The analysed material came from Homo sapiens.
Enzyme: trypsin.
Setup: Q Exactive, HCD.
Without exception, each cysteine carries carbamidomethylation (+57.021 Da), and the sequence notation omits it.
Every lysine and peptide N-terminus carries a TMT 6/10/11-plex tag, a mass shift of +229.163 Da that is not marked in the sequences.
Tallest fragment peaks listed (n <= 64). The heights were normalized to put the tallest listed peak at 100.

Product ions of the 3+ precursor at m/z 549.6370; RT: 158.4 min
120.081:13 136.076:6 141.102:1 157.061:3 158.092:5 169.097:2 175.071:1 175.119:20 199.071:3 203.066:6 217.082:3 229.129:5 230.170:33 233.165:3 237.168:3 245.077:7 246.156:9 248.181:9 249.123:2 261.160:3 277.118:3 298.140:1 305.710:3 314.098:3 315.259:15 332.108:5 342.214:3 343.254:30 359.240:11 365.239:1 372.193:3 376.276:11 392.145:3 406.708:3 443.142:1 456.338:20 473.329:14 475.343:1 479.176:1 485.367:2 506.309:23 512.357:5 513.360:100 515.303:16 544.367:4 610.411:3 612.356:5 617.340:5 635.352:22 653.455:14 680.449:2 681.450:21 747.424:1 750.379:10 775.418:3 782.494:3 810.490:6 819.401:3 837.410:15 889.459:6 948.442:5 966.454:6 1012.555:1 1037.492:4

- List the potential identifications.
  ILGPAESDEFLAR
How sure: confident

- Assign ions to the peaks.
  * 175.119 = y1
* 246.156 = y2
* 359.240 = y3
* 506.309 = y4
* 635.352 = y5
* 750.379 = y6
* 837.410 = y7
* 966.454 = y8
* 1037.492 = y9
* 343.254 = b1
* 456.338 = b2
* 513.360 = b3
* 610.411 = b4
* 681.450 = b5
* 810.490 = b6
* 1012.555 = b8
* 158.092 = y1-NH3
* 229.129 = y2-NH3
* 342.214 = y3-NH3
* 617.340 = y5-H2O
* 819.401 = y7-H2O
* 948.442 = y8-H2O
* 315.259 = a1
* 485.367 = a3
* 653.455 = a5
* 782.494 = a6
* 141.102 = int(PA-CO)
* 169.097 = int(PA)
* 175.071 = int(SD-CO)
* 199.071 = int(ES-H2O)
* 203.066 = int(SD)
* 217.082 = int(ES)
* 233.165 = int(FL-CO)
* 245.077 = int(DE)
* 249.123 = int(EF-CO)
* 261.160 = int(FL)
* 277.118 = int(EF)
* 298.140 = int(PAE)
* 314.098 = int(ESD-H2O)
* 332.108 = int(ESD)
* 392.145 = int(DEF)
* 479.176 = int(SDEF)
* 120.081 = F immonium
* 230.170 = intact tag

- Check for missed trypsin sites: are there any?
  No, none.